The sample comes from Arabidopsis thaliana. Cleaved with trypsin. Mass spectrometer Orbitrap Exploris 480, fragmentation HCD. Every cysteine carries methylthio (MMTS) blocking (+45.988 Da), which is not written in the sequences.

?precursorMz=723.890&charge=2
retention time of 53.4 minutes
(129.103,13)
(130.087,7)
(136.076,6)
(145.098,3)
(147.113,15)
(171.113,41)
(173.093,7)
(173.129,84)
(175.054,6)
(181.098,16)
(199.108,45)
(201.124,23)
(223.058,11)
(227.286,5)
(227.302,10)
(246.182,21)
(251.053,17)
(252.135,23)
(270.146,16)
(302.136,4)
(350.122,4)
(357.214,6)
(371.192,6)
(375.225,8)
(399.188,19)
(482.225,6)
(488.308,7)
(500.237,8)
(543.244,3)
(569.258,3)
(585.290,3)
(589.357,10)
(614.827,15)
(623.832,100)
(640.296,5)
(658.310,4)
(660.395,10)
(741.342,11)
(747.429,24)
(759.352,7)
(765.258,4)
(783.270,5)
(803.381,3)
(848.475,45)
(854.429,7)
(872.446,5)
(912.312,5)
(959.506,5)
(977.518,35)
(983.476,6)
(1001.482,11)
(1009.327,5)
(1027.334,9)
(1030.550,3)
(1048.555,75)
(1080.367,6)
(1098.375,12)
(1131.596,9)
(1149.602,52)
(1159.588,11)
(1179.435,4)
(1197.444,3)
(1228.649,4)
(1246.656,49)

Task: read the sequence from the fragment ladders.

The neutral mass calculated from the precursor m/z 723.890 and charge 2+ is 1445.765 Da.

Reading from the C-terminal end, the y series starts at water plus a proton (19.018):
y1 147.113: +128.095 = K
y2 246.182: +99.069 = V
y3 375.225: +129.043 = E
y4 488.308: +113.083 = L/I
y5 589.357: +101.049 = T
y6 660.395: +71.038 = A
y7 747.429: +87.034 = S
y8 848.475: +101.046 = T
y9 977.518: +129.043 = E
y10 1048.555: +71.037 = A
y11 1149.602: +101.047 = T
y12 1246.656: +97.054 = P
Gap from the last y ion to MH+: 200.12 = a gap that may be L/I + S, or T + V (this step gives no order)

Together the steps give [200.12 Da]PTAETSATLEVK, with each open stretch written as its mass. Each L may be isoleucine.

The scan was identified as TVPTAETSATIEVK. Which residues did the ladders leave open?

- TV: calculated 200.116, observed 200.12
Peptide mass: 1445.761 Da (calculated).

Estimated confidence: 0.99
What each peak is: y1-H2O 129.103, y1-NH3 130.087, TA-CO internal 145.098, y1 147.113, PT-CO internal 171.113, TA internal 173.093, a2 173.129, PT-H2O internal 181.098, PT internal 199.108, b2 201.124, y2 246.182, PTA-H2O internal 252.135, PTA internal 270.146, TAE internal 302.136, y3-H2O 357.214, y3 375.225, PTAE internal 399.188, y4 488.308, PTAET internal 500.237, y5 589.357, y12-H2O++ 614.827, y12++ 623.832, y6 660.395, y7 747.429, y8 848.475, y9-H2O 959.506, y9 977.518, y10-H2O 1030.550, y10 1048.555, y11-H2O 1131.596, y11 1149.602, y12-H2O 1228.649, y12 1246.656